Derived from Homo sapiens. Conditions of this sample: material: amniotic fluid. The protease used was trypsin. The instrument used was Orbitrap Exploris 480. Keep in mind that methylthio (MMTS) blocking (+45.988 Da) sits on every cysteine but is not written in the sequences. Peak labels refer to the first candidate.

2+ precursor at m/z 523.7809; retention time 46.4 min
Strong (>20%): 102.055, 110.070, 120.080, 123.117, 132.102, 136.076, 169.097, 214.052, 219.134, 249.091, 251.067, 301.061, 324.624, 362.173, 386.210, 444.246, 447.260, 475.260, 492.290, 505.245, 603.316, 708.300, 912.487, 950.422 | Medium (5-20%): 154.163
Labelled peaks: y1 132.102, y2 219.134, y5 444.246, b2 249.091, b3 362.173, b4 475.260, b5 603.316, a4 447.260, internal-PA 169.097
Ranked matches:
1) TM(+15.99)LLQPAGSL | 0.99
PTMs: oxidation on M2; Formula: C45H79N11O15S; Theoretical neutral mass: 1045.5478 Da; Mass error: -0.5 ppm; Bonds covered: 6 of 9; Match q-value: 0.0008; Neutral mass: 1045.547 Da